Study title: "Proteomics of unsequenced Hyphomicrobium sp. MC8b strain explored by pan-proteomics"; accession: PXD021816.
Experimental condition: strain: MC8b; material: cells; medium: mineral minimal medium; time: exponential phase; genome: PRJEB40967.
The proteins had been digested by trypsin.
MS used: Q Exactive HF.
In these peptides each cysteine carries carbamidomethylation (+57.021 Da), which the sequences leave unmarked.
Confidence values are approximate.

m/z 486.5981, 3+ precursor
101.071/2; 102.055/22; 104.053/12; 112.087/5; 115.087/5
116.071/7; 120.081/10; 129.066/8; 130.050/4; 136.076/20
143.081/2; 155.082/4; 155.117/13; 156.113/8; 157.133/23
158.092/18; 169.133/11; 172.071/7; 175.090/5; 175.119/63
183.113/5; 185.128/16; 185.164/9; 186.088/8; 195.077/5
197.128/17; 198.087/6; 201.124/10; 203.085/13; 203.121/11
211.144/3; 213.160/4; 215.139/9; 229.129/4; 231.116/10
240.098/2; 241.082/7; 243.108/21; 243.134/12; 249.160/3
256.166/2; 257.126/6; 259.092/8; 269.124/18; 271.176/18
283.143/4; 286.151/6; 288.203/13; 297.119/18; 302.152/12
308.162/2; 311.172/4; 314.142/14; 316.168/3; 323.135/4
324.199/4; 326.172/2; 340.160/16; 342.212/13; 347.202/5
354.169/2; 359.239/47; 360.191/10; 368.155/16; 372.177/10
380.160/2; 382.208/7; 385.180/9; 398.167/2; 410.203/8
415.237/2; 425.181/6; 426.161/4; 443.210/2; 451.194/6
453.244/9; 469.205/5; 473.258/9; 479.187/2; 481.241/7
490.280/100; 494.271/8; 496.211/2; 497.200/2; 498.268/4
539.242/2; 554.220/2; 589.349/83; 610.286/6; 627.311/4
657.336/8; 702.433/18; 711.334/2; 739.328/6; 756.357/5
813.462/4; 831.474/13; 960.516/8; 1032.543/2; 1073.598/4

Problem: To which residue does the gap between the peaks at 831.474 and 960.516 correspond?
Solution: The residue mass of glutamate (E) is 129.043, which matches the gap of 129.042.

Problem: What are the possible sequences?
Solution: AGNAALEEIVMAIR, probability 99%

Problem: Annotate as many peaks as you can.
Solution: 490.280 [y(4)]; 589.349 [y(5)]; 175.119 [y(1)]; 359.239 [y(3)]; 157.133 [int AL-CO]; 102.055 [imm(E)]; 243.108 [b(3)]; 702.433 [y(6)]; 158.092 [y(1)-NH3]; 297.119 [b(4)-NH3]; 271.176 [y(2)-NH3]; 185.128 [int AL]; 368.155 [b(5)-NH3]; 314.142 [b(4)]; 342.212 [y(3)-NH3]; 288.203 [y(2)]; 831.474 [y(7)]; 203.085 [int MA]; 104.053 [imm(M)]; 243.134 [int LE]; 302.152 [int VMA]; 203.121 [int VM-CO]; 372.177 [int LEE]; 231.116 [int VM]; 385.180 [b(5)]; 473.258 [y(4)-NH3]; 215.139 [int LE-CO]; 185.164 [int IV-CO]; 960.516 [y(8)]; 129.066 [b(2)]; 259.092 [int EE]; 186.088 [int NA]; 172.071 [int GN]; 241.082 [int EE-H2O]; 481.241 [b(6)-NH3]; 610.286 [b(7)-NH3]; 257.126 [int NAA]; 286.151 [a(4)]; 739.328 [b(8)-NH3]; 756.357 [b(8)]; 115.087 [int AA-CO]; 112.087 [imm(R-NH3)]; 175.090 [int MA-CO]; 213.160 [int IV]; 813.462 [y(7)-H2O]; 627.311 [b(7)]; 498.268 [b(6)]; 1073.598 [y(9)]; 316.168 [int MAI]; 256.166 [int AAL]; 415.237 [int IVMA]; 443.210 [int ALEE]; 143.081 [int AA]; 101.071 [a(2)]

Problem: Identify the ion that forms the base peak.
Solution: The peak at m/z 490.280 is the ion y(4), which here means the last 4 residues (MAIR), charge 1+.

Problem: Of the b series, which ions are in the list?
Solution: b2, b3, b4, b5, b6, b7 and b8.

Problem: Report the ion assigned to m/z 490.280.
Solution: m/z 490.280 is due to y(4), that is, the last 4 residues (MAIR), charge 1+.

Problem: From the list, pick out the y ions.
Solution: y1, y2, y3, y4, y5, y6, y7, y8 and y9.